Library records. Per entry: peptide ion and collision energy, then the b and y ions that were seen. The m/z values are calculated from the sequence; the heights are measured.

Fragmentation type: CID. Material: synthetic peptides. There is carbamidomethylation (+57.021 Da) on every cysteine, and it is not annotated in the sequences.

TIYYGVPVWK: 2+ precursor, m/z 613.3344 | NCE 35
215.139 ... 20 [b2]; 333.192 ... 8 [y2]; 343.205 ... 1 [y6²⁺]; 378.202 ... 18 [b3]; 432.261 ... 1 [y3]; 506.269 ... 44 [y8²⁺]; 529.313 ... 51 [y4]; 541.266 ... 12 [b4]
562.811 ... 1 [y9²⁺]; 598.287 ... 4 [b5]; 628.382 ... 8 [y5]; 685.403 ... 50 [y6]; 697.356 ... 21 [b6]; 794.408 ... 1 [b7]; 848.466 ... 36 [y7]; 893.477 ... 2 [b8]
1011.530 ... 100 [y8]; 1079.556 ... 3 [b9]; 1124.614 ... 1 [y9]

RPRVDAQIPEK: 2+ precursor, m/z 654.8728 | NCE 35
254.161 ... 14 [b2]; 276.155 ... 2 [y2]; 312.682 ... 12 [b5²⁺]; 348.201 ... 1 [b6²⁺]; 373.208 ... 54 [y3]; 400.711 ... 1 [y7²⁺]; 410.262 ... 3 [b3]; 412.230 ... 30 [b7²⁺]
450.245 ... 1 [y8²⁺]; 468.772 ... 51 [b8²⁺]; 486.292 ... 9 [y4]; 509.331 ... 5 [b4]; 517.299 ... 10 [b9²⁺]; 528.296 ... 3 [y9²⁺]; 581.820 ... 100 [b10²⁺]; 614.351 ... 9 [y5]
624.358 ... 85 [b5]; 685.388 ... 79 [y6]; 695.395 ... 5 [b6]; 800.415 ... 3 [y7]; 823.453 ... 8 [b7]; 899.483 ... 3 [y8]; 936.537 ... 46 [b8]; 1033.590 ... 1 [b9]
1055.584 ... 18 [y9]; 1152.637 ... 7 [y10]; 1162.633 ... 4 [b10]

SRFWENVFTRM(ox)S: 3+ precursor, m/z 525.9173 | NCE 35
205.097 ... 1 [y3²⁺]; 244.140 ... 1 [b2]; 253.085 ... 3 [y2]; 255.621 ... 2 [y4²⁺]; 289.148 ... 1 [b4²⁺]; 329.155 ... 40 [y5²⁺]; 353.669 ... 3 [b5²⁺]; 378.689 ... 5 [y6²⁺]
391.209 ... 1 [b3]; 409.186 ... 12 [y3]; 410.690 ... 12 [b6²⁺]; 435.711 ... 6 [y7²⁺]; 460.225 ... 97 [b7²⁺]; 500.232 ... 3 [y8²⁺]; 510.234 ... 39 [y4]; 533.759 ... 6 [b8²⁺]
577.288 ... 4 [b4]; 584.283 ... 9 [b9²⁺]; 593.271 ... 1 [y9²⁺]; 657.302 ... 100 [y5]; 662.333 ... 14 [b10²⁺]; 706.331 ... 8 [b5]; 735.851 ... 12 [b11²⁺]; 744.856 ... 1 [y11²⁺]
756.371 ... 4 [y6]; 820.374 ... 12 [b6]; 870.414 ... 1 [y7]; 919.442 ... 21 [b7]; 999.456 ... 1 [y8]; 1066.510 ... 1 [b8]

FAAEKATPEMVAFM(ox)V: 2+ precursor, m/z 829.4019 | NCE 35
265.122 ... 8 [y2]; 290.150 ... 1 [b3]; 360.190 ... 1 [b7²⁺]; 412.190 ... 12 [y3]; 419.193 ... 3 [b4]; 473.237 ... 2 [b9²⁺]; 483.227 ... 22 [y4]; 538.758 ... 1 [b10²⁺]
547.287 ... 5 [b5]; 582.296 ... 10 [y5]; 588.292 ... 3 [b11²⁺]; 618.325 ... 7 [b6]; 620.309 ... 2 [y11²⁺]; 623.810 ... 8 [b12²⁺]; 684.831 ... 4 [y12²⁺]; 697.345 ... 14 [b13²⁺]
713.336 ... 13 [y6]; 719.372 ... 85 [b7]; 720.349 ... 30 [y13²⁺]; 755.868 ... 2 [y14²⁺]; 770.862 ... 65 [b14²⁺]; 816.425 ... 1 [b8]; 842.379 ... 1 [y7]; 939.431 ... 100 [y8]
945.468 ... 9 [b9]; 1040.479 ... 12 [y9]; 1076.508 ... 15 [b10]; 1111.516 ... 5 [y10]; 1175.577 ... 68 [b11]; 1239.611 ... 3 [y11]; 1246.614 ... 24 [b12]; 1368.654 ... 2 [y12]
1393.682 ... 25 [b13]; 1439.691 ... 1 [y13]